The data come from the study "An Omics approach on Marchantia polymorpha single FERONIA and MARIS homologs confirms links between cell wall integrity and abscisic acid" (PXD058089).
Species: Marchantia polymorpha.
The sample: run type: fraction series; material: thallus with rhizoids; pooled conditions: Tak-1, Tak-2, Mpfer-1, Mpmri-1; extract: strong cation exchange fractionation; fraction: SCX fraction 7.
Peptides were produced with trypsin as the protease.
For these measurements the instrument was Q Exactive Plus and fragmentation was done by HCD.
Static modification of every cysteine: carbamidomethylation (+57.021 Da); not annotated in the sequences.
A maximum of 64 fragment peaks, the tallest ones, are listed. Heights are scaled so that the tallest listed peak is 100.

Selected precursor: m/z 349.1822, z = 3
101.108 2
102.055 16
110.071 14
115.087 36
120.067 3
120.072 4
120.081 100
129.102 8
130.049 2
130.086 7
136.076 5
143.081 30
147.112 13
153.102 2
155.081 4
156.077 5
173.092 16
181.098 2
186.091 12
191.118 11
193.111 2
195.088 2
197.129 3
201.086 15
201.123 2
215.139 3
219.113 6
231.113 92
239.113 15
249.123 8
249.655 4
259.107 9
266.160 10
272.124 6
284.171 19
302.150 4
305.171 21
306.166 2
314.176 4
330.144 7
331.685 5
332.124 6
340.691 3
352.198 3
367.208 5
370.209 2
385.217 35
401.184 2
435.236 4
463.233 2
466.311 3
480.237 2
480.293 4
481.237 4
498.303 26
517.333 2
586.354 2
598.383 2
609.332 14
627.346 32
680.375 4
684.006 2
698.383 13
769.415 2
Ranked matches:
* EFAAELTHK (prob. 99%)
Modified residues: none; Precursor error: +0.7 ppm; Bond coverage: 8 of 8; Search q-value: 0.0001; Protein: Geranylgeranyl diphosphate synthase (AXG93_2253s1070, A0A176VUZ2); Residues: 451-459; Order taken from the database: none
Assigned peaks:
- 101.11: imm(K)
- 102.06: a(1)
- 110.07: imm(H)
- 115.09: internal AA-CO
- 120.08: imm(F)
- 129.10: y(1)-H2O
- 130.09: y(1)-NH3
- 143.08: internal AA
- 147.11: y(1)
- 173.09: internal AE-CO
- 191.12: internal FA-CO
- 193.11: y(3)++
- 197.13: internal LT-H2O
- 201.09: internal AE
- 215.14: internal LT
- 219.11: internal FA
- 239.11: internal TH
- 249.12: a(2)
- 249.66: y(4)++
- 259.11: b(2)-H2O
- 266.16: y(2)-H2O
- 272.12: internal AAE
- 284.17: y(2)
- 305.17: y(5)-H2O++
- 306.17: y(8)+++
- 314.18: y(5)++
- 330.14: b(3)-H2O
- 340.69: y(6)-H2O++
- 352.20: internal LTH
- 367.21: y(3)-H2O
- 385.22: y(3)
- 401.18: b(4)-H2O
- 480.29: y(4)-H2O
- 481.24: internal ELTH
- 498.30: y(4)
- 609.33: y(5)-H2O
- 627.35: y(5)
- 680.38: y(6)-H2O
- 698.38: y(6)
- 769.42: y(7)